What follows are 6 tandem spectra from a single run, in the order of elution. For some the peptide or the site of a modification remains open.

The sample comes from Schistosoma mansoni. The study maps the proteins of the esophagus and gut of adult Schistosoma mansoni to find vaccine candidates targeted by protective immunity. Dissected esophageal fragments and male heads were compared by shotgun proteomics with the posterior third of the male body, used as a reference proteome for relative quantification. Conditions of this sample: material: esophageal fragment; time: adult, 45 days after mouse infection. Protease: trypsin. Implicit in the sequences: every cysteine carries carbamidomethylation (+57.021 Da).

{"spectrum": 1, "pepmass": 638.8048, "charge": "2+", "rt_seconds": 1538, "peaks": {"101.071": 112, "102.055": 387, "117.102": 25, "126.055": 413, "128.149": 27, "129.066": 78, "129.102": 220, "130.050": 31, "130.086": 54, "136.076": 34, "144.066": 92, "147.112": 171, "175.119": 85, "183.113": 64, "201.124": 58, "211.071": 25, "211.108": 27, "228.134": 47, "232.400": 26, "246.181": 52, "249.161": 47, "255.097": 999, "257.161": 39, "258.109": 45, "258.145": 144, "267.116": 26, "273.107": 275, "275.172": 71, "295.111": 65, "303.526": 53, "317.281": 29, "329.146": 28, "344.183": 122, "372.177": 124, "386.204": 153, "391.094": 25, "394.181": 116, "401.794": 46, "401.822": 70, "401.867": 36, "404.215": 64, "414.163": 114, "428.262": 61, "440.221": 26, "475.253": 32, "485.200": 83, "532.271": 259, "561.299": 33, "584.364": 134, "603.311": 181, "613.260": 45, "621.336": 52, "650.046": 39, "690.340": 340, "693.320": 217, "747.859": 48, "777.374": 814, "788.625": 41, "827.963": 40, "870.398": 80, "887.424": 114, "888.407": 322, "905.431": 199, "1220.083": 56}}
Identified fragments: [(147.112, "y1"), (275.172, "y2"), (404.215, "y3"), (475.253, "y4"), (532.271, "y5"), (603.311, "y6"), (690.340, "y7"), (777.374, "y8"), (905.431, "y9"), (144.066, "b1"), (273.107, "b2"), (372.177, "b3"), (129.102, "y1-H2O"), (130.086, "y1-NH3"), (257.161, "y2-H2O"), (258.145, "y2-NH3"), (386.204, "y3-H2O"), (887.424, "y9-H2O"), (888.407, "y9-NH3"), (255.097, "b2-H2O"), (344.183, "a3"), (129.066, "int(AG)"), (228.134, "int(VQ)"), (258.109, "int(EQ)"), (329.146, "int(AEQ)"), (101.071, "imm Q"), (102.055, "imm E")]
Putative peptide: [Acetyl]-TEVQSSAGAEQK
Confidence in the match: 99%
Not ruled out: -
Explained intensity: 69% | Residues the ladder does not order: none

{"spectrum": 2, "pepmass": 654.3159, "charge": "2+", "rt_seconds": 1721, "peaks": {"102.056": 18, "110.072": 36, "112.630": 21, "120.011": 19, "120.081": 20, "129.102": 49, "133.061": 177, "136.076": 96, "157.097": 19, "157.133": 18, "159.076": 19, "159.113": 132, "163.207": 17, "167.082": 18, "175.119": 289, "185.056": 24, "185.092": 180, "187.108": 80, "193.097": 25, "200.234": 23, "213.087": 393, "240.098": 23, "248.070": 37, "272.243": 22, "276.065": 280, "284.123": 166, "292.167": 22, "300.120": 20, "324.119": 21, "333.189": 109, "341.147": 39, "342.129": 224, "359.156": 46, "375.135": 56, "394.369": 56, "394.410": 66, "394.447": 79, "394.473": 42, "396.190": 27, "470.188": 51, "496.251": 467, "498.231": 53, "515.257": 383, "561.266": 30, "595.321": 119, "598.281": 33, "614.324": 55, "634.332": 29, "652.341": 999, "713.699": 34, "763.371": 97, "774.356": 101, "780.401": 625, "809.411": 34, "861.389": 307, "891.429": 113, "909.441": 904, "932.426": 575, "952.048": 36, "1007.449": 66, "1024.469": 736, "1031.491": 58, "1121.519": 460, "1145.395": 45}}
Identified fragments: [(175.119, "y1"), (333.189, "y3"), (496.251, "y4"), (595.321, "y5"), (652.341, "y6"), (780.401, "y7"), (909.441, "y8"), (1024.469, "y9"), (1121.519, "y10"), (561.266, "y10^2"), (187.108, "b2"), (634.332, "y6-H2O"), (763.371, "y7-NH3"), (891.429, "y8-H2O"), (1007.449, "y9-NH3"), (159.113, "a2"), (129.102, "int(GV-CO)"), (157.097, "int(GV)"), (159.076, "int(SA)"), (167.082, "int(SP-H2O)"), (185.092, "int(SP)"), (213.087, "int(PD)"), (300.120, "int(SPD)"), (324.119, "int(PDE-H2O)"), (342.129, "int(PDE)"), (470.188, "int(PDEQ)"), (102.056, "imm E"), (136.076, "imm Y")]
Putative peptide: VSPDEQGVYSAR
Confidence in the match: 99%
Not ruled out: -
Explained intensity: 68% | Residues the ladder does not order: V1-S2, S10-A11
Looks chimeric with: DCVASCVPQDR (2+, m/z 653.78): b2 276.065, b3 375.135, y4 515.257, y5 614.324, y6 774.356, y7 861.389, y8 932.426, y9 1031.491

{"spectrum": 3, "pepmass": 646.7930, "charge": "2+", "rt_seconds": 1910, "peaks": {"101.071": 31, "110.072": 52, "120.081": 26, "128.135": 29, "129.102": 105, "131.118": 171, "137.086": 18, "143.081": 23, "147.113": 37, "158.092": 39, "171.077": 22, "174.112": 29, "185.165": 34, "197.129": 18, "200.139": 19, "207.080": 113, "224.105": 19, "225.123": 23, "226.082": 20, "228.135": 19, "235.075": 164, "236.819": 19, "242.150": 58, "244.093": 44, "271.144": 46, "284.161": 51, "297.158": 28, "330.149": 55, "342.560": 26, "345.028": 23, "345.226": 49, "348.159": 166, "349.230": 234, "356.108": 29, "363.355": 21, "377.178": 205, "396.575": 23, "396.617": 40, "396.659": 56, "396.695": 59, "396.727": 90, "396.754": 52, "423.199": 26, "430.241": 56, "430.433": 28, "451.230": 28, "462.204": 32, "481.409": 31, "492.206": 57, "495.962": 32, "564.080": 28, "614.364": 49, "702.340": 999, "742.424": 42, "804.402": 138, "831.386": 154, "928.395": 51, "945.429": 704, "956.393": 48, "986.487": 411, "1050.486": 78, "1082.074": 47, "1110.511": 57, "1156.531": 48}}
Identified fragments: [(377.178, "y3"), (492.206, "y4"), (702.340, "y6"), (831.386, "y7"), (945.429, "y8"), (235.075, "b2"), (348.159, "b3"), (462.204, "b4"), (158.092, "y1-NH3"), (928.395, "y8-NH3"), (171.077, "b2-CH4SO"), (284.161, "b3-CH4SO"), (330.149, "b3-H2O"), (207.080, "a2"), (200.139, "int(IN-CO)"), (226.082, "int(NE-H2O)"), (228.135, "int(IN)"), (244.093, "int(NE)")]
Putative peptide: M[Oxidation]SINEPLDSDR
Confidence in the match: 99%
Not ruled out: -
Explained intensity: 53% | Residues the ladder does not order: M1-S2, P6-L7, S9-R11

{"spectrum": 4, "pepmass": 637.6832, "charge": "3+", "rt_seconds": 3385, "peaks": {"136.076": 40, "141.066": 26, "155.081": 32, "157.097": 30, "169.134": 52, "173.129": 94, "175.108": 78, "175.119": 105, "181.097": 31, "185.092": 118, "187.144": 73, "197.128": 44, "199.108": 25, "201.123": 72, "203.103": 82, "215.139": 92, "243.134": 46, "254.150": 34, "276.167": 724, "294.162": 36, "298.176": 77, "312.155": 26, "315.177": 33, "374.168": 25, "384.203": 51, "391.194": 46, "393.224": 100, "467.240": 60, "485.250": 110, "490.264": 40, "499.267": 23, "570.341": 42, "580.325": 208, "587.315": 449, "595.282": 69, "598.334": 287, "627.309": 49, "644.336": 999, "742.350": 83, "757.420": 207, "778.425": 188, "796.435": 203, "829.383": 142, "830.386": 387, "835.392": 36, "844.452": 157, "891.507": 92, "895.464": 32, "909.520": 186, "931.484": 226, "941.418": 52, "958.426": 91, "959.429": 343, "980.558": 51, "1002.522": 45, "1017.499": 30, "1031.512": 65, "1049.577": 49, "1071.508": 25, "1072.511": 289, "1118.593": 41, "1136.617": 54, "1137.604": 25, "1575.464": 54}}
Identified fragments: [(175.119, "y1"), (276.167, "y2"), (391.194, "y3"), (490.264, "y4"), (587.315, "y5"), (294.162, "y5^2"), (644.336, "y6"), (757.420, "y7"), (844.452, "y8"), (931.484, "y9"), (1002.522, "y10"), (384.203, "b3"), (485.250, "b4"), (598.334, "b5"), (796.435, "b7"), (909.520, "b8"), (980.558, "b9"), (374.168, "y3-NH3"), (627.309, "y6-NH3"), (467.240, "b4-H2O"), (580.325, "b5-H2O"), (778.425, "b7-H2O"), (891.507, "b8-H2O"), (1049.577, "b10-H2O"), (1136.617, "b11-H2O"), (570.341, "a5"), (155.081, "int(GP)"), (169.134, "int(PV-CO)"), (173.129, "int(SL-CO)"), (181.097, "int(PT-H2O)"), (187.144, "int(TL-CO)"), (197.128, "int(PV)"), (199.108, "int(PT)"), (201.123, "int(SL)"), (215.139, "int(TL)"), (254.150, "int(GPV)"), (312.155, "int(PVD)"), (499.267, "int(FHTL)")]
Putative peptide: VFHTLPTLASSLGPVDTR
Confidence in the match: 99%
Not ruled out: -
Explained intensity: 69% | Residues the ladder does not order: V1-H3, P6-T7

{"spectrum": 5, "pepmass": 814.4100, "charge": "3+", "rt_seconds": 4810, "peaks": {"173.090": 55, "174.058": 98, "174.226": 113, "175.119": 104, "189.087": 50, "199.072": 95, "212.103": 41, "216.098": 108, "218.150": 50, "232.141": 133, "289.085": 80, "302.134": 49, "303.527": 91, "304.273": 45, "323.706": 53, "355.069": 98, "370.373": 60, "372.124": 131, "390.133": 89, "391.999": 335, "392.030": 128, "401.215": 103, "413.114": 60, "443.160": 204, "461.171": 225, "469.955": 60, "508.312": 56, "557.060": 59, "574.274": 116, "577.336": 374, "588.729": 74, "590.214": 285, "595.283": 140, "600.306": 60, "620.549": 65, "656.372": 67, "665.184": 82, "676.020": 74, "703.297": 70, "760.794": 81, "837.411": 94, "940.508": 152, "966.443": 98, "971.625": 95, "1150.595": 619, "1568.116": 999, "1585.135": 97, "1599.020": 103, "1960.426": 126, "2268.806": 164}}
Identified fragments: [(218.150, "y2"), (577.336, "y5"), (1150.595, "y10"), (174.058, "b1"), (289.085, "b2"), (390.133, "b3"), (461.171, "b4"), (590.214, "b5"), (703.297, "b6"), (372.124, "b3-H2O"), (443.160, "b4-H2O"), (302.134, "int(TAE)"), (574.274, "int(PNPQH)")]
Putative peptide: [Acetyl]-MDTAEILLSQFPNPQHPYVAK
Confidence in the match: 90%
Not ruled out: -
Explained intensity: 35% | Residues the ladder does not order: L7-F11, P12-H16, P17-V19, A20-K21

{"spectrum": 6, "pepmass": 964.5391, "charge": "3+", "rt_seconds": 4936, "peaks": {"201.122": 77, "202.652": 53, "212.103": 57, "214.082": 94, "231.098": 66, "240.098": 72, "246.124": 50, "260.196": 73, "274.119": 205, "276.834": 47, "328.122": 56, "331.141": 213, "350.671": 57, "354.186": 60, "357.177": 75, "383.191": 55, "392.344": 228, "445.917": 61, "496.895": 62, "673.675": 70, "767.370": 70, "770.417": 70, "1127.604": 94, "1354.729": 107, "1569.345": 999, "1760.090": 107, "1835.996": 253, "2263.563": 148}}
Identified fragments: [(260.196, "y2"), (1127.604, "y11"), (1354.729, "y13"), (274.119, "b2"), (331.141, "b3"), (246.124, "a2")]
Putative peptide: SWGVLGITEIPLTGLVQSATVTHVGDLK
Confidence in the match: 60%
Not ruled out: -